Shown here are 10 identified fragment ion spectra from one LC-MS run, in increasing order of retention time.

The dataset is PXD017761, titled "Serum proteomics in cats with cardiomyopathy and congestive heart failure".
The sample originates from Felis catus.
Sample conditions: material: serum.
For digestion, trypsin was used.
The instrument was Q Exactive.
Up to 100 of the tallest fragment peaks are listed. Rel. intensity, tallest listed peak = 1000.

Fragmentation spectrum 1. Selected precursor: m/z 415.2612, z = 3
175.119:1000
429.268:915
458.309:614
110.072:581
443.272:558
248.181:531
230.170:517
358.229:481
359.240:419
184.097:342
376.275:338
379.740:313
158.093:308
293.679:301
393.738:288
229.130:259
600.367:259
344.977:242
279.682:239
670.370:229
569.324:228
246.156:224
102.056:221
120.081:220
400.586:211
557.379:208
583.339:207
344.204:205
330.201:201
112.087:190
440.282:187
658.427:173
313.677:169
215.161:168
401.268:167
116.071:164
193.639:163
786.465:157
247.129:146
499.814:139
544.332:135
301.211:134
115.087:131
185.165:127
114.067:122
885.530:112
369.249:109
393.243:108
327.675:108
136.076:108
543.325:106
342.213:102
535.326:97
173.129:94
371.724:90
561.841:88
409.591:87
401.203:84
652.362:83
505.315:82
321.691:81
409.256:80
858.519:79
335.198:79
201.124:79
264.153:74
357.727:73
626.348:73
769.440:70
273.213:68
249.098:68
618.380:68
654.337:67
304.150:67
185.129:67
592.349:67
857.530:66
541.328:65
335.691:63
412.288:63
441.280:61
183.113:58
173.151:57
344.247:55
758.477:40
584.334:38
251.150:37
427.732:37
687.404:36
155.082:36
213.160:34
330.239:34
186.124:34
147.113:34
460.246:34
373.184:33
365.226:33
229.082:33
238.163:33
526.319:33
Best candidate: [TMT6plex]-RAETVVIAR
P(correct): 99%
Could also be: nothing close
Mods: a TMT 6/10/11-plex tag on the N-terminus | Protein: Pregnancy zone protein-like (PZP, A0ABI7YCX2) | Residues: 121-129 | Protein's organism: Felis catus
Fragment assignments: immonium E (102.056) | immonium R-NH3 (112.087) | y1-NH3 (158.093) | y1 (175.119) | b1++ (193.639) | y2-NH3 (229.130) | intact tag (230.170) | y2 (246.156) | b3++ (293.679) | b4-H2O++ (335.198) | b4-NH3++ (335.691) | y3-NH3 (342.213) | b4++ (344.204) | y3 (359.240) | b5++ (393.738) | internal AETV (401.203) | parent-H2O+++ (409.256) | parent-H2O+++ 13C (409.591) | b2-NH3 (440.282) | y4-NH3 (441.280) | b6++ (443.272) | y4 (458.309) | b7++ (499.814) | y5 (557.379) | b3-NH3 (569.324) | y6 (658.427) | b4-NH3 (670.370) | b4 (687.404) | a5 (758.477) | b5-NH3 (769.440) | b5 (786.465) | b6 (885.530)

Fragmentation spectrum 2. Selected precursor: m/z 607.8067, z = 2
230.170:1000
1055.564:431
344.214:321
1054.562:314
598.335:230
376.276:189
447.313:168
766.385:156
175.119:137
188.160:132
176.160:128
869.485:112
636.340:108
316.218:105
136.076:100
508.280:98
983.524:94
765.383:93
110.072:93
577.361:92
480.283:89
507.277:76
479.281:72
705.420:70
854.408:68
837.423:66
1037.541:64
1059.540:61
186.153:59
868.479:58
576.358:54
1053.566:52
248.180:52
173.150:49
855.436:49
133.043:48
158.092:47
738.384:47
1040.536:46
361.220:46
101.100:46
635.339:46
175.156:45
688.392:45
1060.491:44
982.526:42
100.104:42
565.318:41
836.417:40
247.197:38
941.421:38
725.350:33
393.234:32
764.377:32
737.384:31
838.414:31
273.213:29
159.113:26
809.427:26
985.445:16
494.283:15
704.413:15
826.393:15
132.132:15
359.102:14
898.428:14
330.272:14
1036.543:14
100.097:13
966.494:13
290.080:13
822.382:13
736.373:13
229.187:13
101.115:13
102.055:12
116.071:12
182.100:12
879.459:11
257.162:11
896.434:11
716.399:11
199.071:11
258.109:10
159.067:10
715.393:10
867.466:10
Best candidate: [TMT6plex]-YTAC[Carbamidomethyl]ESVR
P(correct): 90%
Could also be: nothing close
Mods: a TMT 6/10/11-plex tag on the N-terminus and carbamidomethylation on C4 | Protein: Prothrombin (F2, A0ABI7XSQ2) | Residues: 88-95 | Protein's organism: Felis catus
Fragment assignments: immonium E (102.055) | immonium C(cam) (133.043) | immonium Y (136.076) | y1-NH3 (158.092) | y1 (175.119) | intact tag (230.170) | y2-NH3 (257.162) | y3 (361.220) | b1 (393.234) | b2 (494.283) | b3 (565.318) | b4 (725.350) | y7 (822.382) | b6 (941.421)

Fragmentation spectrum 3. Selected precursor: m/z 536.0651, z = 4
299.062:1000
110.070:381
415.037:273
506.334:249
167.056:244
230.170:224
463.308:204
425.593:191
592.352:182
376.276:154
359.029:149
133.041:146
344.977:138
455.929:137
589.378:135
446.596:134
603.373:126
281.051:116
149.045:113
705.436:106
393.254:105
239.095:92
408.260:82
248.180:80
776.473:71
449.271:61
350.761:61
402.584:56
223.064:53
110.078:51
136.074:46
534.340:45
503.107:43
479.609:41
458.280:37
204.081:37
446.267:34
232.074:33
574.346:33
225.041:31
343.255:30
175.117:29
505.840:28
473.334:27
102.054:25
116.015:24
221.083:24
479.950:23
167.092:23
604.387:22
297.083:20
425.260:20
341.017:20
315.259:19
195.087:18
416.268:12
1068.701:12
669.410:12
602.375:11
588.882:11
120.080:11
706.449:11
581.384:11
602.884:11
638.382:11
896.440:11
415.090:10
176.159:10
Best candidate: [TMT6plex]-LK[TMT6plex]PVDGHC[Carbamidomethyl]ALESK[TMT6plex]
P(correct): 99%
Could also be: nothing close
Mods: a TMT 6/10/11-plex tag on the N-terminus, a TMT 6/10/11-plex tag on K2, carbamidomethylation on C8 and a TMT 6/10/11-plex tag on K13 | Protein: Hyaluronan binding protein 2 (HABP2, A0ABI7W268) | Residues: 413-425 | Protein's organism: Felis catus
Fragment assignments: immonium E (102.054) | immonium H (110.070) | intact tag (230.170) | a1 (315.259) | b1 (343.255) | b2++ (350.761) | y1 (376.276) | b7+++ (402.584) | b8+++ (455.929) | y2 (463.308) | b9+++ (479.609) | b5++ (506.334) | y3-H2O (574.346) | y3 (592.352) | b7++ (603.373) | internal K[TMT6plex]PVD (669.410) | y4 (705.436) | y5 (776.473)

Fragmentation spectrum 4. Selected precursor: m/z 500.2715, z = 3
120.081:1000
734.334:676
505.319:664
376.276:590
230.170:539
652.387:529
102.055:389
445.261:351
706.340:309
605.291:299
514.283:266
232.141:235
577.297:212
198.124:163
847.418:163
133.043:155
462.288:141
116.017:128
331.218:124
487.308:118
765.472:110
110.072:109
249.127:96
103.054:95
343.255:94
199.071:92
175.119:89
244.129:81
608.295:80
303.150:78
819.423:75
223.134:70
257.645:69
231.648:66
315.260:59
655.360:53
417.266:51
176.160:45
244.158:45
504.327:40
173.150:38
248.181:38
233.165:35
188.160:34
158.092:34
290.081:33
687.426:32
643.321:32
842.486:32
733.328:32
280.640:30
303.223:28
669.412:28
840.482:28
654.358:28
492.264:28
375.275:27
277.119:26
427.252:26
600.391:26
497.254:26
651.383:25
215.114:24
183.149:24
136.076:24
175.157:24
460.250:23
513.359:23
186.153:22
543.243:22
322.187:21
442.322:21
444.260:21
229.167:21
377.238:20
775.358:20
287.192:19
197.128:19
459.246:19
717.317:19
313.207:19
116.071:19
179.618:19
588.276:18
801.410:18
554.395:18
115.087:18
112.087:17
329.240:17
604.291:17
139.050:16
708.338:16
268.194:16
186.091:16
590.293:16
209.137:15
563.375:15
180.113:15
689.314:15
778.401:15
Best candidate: [TMT6plex]-TNC[Carbamidomethyl]ELFEK[TMT6plex]
P(correct): 99%
Could also be: nothing close
Mods: a TMT 6/10/11-plex tag on the N-terminus, carbamidomethylation on C3 and a TMT 6/10/11-plex tag on K8 | Protein: Albumin (ALB, P49064) | Residues: 414-421 | Protein's organism: Felis catus
Fragment assignments: immonium E (102.055) | immonium F (120.081) | immonium C(cam) (133.043) | intact tag (230.170) | y2-H2O++ (244.158) | internal FE (277.119) | internal C[Carbamidomethyl]E (290.081) | a1 (303.223) | b1 (331.218) | y1 (376.276) | a2 (417.266) | b2-H2O (427.252) | b2 (445.261) | y2-H2O (487.308) | y2 (505.319) | a3 (577.297) | b3 (605.291) | y3 (652.387) | a4 (706.340) | b4 (734.334) | y4 (765.472) | a5 (819.423) | b5 (847.418)

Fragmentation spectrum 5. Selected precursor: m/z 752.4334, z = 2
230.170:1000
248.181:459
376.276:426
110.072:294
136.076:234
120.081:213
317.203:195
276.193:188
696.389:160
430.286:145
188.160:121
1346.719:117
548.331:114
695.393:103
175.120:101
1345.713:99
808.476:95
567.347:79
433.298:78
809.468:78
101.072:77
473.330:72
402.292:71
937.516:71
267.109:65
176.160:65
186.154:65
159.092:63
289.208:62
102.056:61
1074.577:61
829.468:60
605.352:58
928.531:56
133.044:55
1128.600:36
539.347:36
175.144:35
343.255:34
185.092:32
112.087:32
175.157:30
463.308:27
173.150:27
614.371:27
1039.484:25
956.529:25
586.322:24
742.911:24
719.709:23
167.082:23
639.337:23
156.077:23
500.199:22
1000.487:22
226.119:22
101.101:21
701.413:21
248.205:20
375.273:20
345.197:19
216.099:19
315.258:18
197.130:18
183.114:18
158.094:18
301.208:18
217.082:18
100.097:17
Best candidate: [TMT6plex]-SLHELFGDK[TMT6plex]
P(correct): 99%
Could also be: nothing close
Mods: a TMT 6/10/11-plex tag on the N-terminus and a TMT 6/10/11-plex tag on K9 | Protein: Albumin (ALB, A0ABI7XGQ1) | Residues: 89-97 | Protein's organism: Felis catus
Fragment assignments: immonium E (102.056) | immonium H (110.072) | immonium F (120.081) | intact tag (230.170) | a1 (289.208) | b1 (317.203) | y1 (376.276) | a2 (402.292) | b2 (430.286) | a3 (539.347) | b3 (567.347) | y4 (695.393) | b4 (696.389) | y5 (808.476) | b5 (809.468) | y6 (937.516) | y7 (1074.577)

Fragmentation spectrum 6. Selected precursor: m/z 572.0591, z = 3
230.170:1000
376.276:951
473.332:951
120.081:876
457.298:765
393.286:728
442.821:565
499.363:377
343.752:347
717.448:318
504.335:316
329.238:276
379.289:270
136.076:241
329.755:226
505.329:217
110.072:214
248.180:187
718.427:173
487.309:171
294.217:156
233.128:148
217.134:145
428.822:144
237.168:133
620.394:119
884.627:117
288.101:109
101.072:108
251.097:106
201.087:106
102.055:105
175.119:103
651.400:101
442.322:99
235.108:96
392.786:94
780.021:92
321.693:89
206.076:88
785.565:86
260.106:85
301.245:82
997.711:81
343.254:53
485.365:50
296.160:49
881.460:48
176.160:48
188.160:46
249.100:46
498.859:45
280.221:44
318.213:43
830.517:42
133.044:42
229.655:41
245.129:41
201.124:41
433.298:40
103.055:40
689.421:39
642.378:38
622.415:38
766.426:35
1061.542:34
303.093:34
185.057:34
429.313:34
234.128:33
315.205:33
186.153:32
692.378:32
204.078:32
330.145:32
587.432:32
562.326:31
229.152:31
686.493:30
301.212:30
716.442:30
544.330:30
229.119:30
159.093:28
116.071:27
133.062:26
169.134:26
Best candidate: [TMT6plex]-K[TMT6plex]VVVLPFPK[TMT6plex]
P(correct): 99%
Could also be: nothing close
Mods: a TMT 6/10/11-plex tag on the N-terminus, a TMT 6/10/11-plex tag on K1 and a TMT 6/10/11-plex tag on K9 | Protein: Cystatin fetuin-B-type domain-containing protein (FETUB, A0ABI7ZI23) | Residues: 393-401 | Protein's organism: Felis catus
Fragment assignments: immonium F (120.081) | internal PF-CO (217.134) | intact tag (230.170) | y2++ (237.168) | internal PF (245.129) | b1++ (294.217) | b2++ (343.752) | y1 (376.276) | b3++ (393.286) | b4++ (442.821) | y2 (473.332) | b5++ (499.363) | b1 (587.432) | y3 (620.394) | b2 (686.493) | y4 (717.448) | b3 (785.565) | b4 (884.627) | b5 (997.711)

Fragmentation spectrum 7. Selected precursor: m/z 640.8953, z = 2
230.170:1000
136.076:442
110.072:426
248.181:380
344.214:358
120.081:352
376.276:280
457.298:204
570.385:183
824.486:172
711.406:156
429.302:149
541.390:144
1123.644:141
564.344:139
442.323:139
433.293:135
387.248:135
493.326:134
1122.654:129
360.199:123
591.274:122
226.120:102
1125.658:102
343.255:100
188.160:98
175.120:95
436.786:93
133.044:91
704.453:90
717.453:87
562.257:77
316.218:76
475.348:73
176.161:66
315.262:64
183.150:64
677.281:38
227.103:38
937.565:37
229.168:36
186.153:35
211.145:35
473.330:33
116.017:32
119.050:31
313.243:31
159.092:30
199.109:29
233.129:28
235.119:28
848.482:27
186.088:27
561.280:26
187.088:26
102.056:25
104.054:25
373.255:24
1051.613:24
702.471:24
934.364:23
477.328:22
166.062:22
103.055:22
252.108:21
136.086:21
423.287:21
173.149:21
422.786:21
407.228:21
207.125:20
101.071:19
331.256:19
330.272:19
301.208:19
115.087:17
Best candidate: [TMT6plex]-NILFMGK[TMT6plex]
P(correct): 99%
Could also be: nothing close
Mods: a TMT 6/10/11-plex tag on the N-terminus and a TMT 6/10/11-plex tag on K7 | Protein: Serpin domain-containing protein (SERPINA4, A0ABI7Y024) | Residues: 472-478 | Protein's organism: Felis catus
Fragment assignments: immonium M (104.054) | immonium F (120.081) | intact tag (230.170) | a1 (316.218) | b1 (344.214) | y1 (376.276) | a2 (429.302) | y2 (433.293) | b2 (457.298) | y3 (564.344) | b3 (570.385) | y4 (711.406) | b4 (717.453) | y5 (824.486) | b5 (848.482) | y6 (937.565)

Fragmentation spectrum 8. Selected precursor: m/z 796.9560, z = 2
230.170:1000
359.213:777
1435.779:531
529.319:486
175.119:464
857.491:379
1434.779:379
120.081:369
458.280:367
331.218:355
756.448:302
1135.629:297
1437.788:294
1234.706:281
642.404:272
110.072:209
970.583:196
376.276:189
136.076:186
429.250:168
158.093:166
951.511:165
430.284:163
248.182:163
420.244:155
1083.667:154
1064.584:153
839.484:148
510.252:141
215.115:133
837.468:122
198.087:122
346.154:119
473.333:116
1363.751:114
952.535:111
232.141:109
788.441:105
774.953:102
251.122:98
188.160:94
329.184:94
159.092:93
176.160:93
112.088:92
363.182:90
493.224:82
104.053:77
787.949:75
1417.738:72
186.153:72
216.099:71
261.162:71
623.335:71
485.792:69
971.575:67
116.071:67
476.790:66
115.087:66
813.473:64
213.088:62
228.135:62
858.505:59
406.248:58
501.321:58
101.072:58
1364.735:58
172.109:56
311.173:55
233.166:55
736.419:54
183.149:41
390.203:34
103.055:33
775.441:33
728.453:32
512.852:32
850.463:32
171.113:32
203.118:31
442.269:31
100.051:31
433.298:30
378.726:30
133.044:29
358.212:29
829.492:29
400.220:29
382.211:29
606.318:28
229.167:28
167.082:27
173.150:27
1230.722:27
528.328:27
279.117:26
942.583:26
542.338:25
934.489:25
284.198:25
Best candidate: [TMT6plex]-EVALNTIIFMGR
P(correct): 99%
Could also be: nothing close
Mods: a TMT 6/10/11-plex tag on the N-terminus | Protein: Antithrombin-III (SERPINC1, P41361) | Residues: 447-458 | Protein's organism: Bos taurus
Fragment assignments: immonium M (104.053) | immonium R-NH3 (112.088) | immonium F (120.081) | y1-NH3 (158.093) | internal VA (171.113) | y1 (175.119) | internal NT-H2O (198.087) | y2-NH3 (215.115) | internal NT (216.099) | internal LN (228.135) | intact tag (230.170) | y2 (232.141) | internal IF-CO (233.166) | internal FM-CO (251.122) | internal IF (261.162) | internal FM (279.117) | internal VAL (284.198) | internal LNT-H2O (311.173) | internal LNT (329.184) | a1 (331.218) | y3-NH3 (346.154) | b1 (359.213) | y3 (363.182) | internal ALNT (400.220) | a2 (430.284) | internal LNTI (442.269) | b2 (458.280) | y4-NH3 (493.224) | a3 (501.321) | y4 (510.252) | b3 (529.319) | y5 (623.335) | b4 (642.404) | a5 (728.453) | y6 (736.419) | b5 (756.448) | parent-H2O++ (787.949) | parent-NH3++ (788.441) | y7 (837.468) | b6-H2O (839.484) | b6 (857.491) | y8-NH3 (934.489) | a7 (942.583) | y8 (951.511) | b7 (970.583) | y9 (1064.584) | b8 (1083.667) | y10 (1135.629) | b9 (1230.722) | y11 (1234.706)

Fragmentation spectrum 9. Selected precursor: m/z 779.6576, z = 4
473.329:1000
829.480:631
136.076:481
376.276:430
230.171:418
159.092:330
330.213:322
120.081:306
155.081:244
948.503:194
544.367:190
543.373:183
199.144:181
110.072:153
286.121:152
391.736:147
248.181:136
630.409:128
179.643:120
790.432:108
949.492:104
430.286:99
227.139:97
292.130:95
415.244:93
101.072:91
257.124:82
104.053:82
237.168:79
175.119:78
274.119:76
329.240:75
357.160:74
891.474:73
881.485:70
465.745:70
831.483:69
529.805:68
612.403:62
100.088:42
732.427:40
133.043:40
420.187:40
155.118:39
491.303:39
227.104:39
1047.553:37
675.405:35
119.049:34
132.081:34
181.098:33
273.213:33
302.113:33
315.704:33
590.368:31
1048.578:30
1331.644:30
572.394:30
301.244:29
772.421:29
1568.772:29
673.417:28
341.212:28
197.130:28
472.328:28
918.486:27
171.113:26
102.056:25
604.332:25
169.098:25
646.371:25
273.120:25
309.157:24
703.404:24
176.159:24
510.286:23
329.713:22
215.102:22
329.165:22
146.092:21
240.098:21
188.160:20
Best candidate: [TMT6plex]-VTISC[Carbamidomethyl]TGVGSYVDWYQQIPGMAPK[TMT6plex]
P(correct): 99%
Could also be: nothing close
Mods: a TMT 6/10/11-plex tag on the N-terminus, carbamidomethylation on C5 and a TMT 6/10/11-plex tag on K24
Fragment assignments: immonium Q (101.072) | immonium M (104.053) | immonium C(cam) (133.043) | immonium Y (136.076) | internal PG (155.081) | immonium W (159.092) | internal AP (169.098) | internal VD (215.102) | intact tag (230.171) | y2++ (237.168) | internal QQ (257.124) | internal DW-CO (274.119) | internal PGM (286.121) | internal YQ (292.130) | a1 (301.244) | internal DW (302.113) | b1 (329.240) | internal PGMA (357.160) | y1 (376.276) | y6++ (415.244) | internal YQQ (420.187) | b2 (430.286) | y2 (473.329) | b3 (543.373) | y3 (544.367) | b4 (630.409) | y4 (675.405) | y5 (732.427) | b5-H2O (772.421) | b5 (790.432) | y6 (829.480) | b6 (891.474) | b7 (948.503) | b13 (1568.772)

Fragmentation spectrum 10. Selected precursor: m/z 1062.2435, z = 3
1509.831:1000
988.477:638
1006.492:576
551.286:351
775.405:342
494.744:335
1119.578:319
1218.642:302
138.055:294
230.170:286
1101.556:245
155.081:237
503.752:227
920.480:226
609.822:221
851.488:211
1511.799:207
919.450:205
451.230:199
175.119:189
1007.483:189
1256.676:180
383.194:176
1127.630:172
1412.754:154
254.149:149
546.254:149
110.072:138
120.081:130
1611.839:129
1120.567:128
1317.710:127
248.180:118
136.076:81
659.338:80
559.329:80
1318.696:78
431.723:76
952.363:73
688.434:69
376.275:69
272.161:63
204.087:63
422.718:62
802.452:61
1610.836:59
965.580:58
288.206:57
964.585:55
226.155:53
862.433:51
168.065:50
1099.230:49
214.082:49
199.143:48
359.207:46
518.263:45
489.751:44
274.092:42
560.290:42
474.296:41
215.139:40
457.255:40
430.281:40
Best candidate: [TMT6plex]-EVTSESGSIVVSGLTPGVEYIYTISVLR
P(correct): 99%
Could also be: nothing close
Mods: a TMT 6/10/11-plex tag on the N-terminus | Protein: Fibronectin (FN1, A0ABI7ZUC0) | Residues: 1130-1157 | Protein's organism: Felis catus
Fragment assignments: immonium Y (136.076) | internal PG (155.081) | y1 (175.119) | internal VV (199.143) | internal LT (215.139) | intact tag (230.170) | internal PGV (254.149) | internal GLT (272.161) | y2 (288.206) | b1 (359.207) | internal PGVE (383.194) | a2 (430.281) | y4 (474.296) | internal PGVEY (546.254) | b3 (559.329) | internal PGVEYI (659.338) | y6 (688.434) | b5 (775.405) | y7 (851.488) | b6 (862.433) | b7 (919.450) | y8 (964.585) | y8 13C (965.580) | b8-H2O (988.477) | b8 (1006.492) | b9-H2O (1101.556) | b9 (1119.578) | y9 (1127.630) | b10 (1218.642) | y10 (1256.676) | b11 (1317.710) | y12 (1412.754) | y13 (1509.831)